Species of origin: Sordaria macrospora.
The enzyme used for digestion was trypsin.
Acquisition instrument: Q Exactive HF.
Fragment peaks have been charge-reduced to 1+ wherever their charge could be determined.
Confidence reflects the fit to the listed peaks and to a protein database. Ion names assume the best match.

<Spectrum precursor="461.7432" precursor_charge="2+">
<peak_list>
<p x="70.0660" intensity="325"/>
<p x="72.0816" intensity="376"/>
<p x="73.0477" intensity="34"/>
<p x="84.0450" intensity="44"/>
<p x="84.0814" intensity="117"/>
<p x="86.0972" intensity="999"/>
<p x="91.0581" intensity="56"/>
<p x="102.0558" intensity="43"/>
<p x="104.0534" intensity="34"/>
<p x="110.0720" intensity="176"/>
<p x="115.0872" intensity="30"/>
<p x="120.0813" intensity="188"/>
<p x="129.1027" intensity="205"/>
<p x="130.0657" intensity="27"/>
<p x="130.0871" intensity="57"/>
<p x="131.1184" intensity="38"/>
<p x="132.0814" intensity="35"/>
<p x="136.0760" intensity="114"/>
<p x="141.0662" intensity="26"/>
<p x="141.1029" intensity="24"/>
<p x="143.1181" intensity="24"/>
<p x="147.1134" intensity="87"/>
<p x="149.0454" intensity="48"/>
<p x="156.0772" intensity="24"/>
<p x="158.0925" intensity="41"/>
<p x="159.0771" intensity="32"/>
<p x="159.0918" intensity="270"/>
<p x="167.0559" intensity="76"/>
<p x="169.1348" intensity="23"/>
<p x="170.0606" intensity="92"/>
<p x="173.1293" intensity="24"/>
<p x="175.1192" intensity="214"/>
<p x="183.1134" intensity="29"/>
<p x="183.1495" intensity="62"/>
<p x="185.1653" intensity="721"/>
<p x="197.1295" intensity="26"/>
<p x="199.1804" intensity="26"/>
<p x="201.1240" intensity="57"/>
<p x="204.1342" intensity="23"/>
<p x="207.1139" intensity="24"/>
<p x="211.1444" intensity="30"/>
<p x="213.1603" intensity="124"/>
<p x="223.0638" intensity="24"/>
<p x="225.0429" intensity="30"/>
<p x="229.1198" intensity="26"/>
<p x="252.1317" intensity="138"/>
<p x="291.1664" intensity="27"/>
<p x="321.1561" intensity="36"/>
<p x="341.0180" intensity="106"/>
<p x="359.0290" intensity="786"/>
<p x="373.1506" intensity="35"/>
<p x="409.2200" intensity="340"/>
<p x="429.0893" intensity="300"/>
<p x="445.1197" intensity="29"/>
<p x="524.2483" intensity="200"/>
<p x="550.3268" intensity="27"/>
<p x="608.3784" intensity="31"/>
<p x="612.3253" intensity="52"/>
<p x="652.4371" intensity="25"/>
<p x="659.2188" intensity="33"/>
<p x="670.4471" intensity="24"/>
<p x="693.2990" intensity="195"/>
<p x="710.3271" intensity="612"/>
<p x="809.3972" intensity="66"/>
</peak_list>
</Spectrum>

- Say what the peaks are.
  y1 (175.1192) | y3 (409.2200) | y4 (524.2483) | y5 (710.3271) | y6 (809.3972) | b2 (213.1603) | y1-NH3 (158.0925) | y2-NH3 (321.1561) | y5-NH3 (693.2990) | a2 (185.1653) | internal WDA (373.1506) | immonium V (72.0816) | immonium L/I (86.0972) | immonium Y (136.0760) | immonium W (159.0918)

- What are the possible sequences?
  1) LVWDAYR | very strong